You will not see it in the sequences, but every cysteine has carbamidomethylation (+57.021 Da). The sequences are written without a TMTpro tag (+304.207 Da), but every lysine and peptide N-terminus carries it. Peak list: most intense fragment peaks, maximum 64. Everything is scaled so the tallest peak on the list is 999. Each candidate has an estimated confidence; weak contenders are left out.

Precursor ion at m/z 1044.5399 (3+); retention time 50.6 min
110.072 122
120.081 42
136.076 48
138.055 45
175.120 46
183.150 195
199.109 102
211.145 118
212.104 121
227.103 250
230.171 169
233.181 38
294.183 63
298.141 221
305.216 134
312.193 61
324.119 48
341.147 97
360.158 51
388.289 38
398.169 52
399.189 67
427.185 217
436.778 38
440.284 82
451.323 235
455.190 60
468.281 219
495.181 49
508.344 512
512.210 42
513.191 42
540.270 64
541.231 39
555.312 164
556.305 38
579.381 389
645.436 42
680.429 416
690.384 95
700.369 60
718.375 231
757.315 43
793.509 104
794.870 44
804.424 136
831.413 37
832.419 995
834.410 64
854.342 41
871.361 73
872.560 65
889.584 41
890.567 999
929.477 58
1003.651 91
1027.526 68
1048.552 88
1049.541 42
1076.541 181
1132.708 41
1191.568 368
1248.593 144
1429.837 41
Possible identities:
  YSYNPFDGPNENPEAELPLTAGK: firm
Modified residues: only the fixed ones | Precursor mass error: +7.5 ppm | Matched intensity: 85% | Bonds covered: 16 of 22 | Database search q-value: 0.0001 | From protein: RIMS-binding protein 2 (Rimbp2, Q80U40) | Measured neutral mass: 3130.598 Da | Order not shown by the fragments: P9-N12, P13-E16
Fragment annotation: 890.567 -> y6, 832.419 -> b4, 508.344 -> y2, 680.429 -> y4, 579.381 -> y3, 1191.568 -> b7, 227.103 -> int(PE), 451.323 -> y1, 718.375 -> b3, 298.141 -> int(PEA), 468.281 -> b1, 427.185 -> int(PEAE), 183.150 -> int(LP-CO), 1076.541 -> b6, 555.312 -> b2, 1248.593 -> b8, 804.424 -> a4, 305.216 -> intact tag, 212.104 -> int(NP), 211.145 -> int(LP), 793.509 -> y5, 199.109 -> int(PE-CO), 341.147 -> int(PNE), 690.384 -> a3, 1003.651 -> y7, 1048.552 -> a6, 440.284 -> a1, 872.560 -> y6-H2O, 540.270 -> int(PEAEL), 294.183 -> int(PLT-H2O), 312.193 -> int(PLT), 455.190 -> int(PNEN), 700.369 -> b3-H2O, 929.477 -> b5, 398.169 -> int(GPNE), 360.158 -> int(PFD), 136.076 -> Y immonium, 120.081 -> F immonium, 1429.837 -> y11, 436.778 -> y6-H2O^2

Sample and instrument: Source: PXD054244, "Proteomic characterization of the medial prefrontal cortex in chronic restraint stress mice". The origin of the sample is Mus musculus. Experimental condition: material: medial prefrontal cortex. Protease for the digest: trypsin. Data acquired on Orbitrap Fusion Lumos.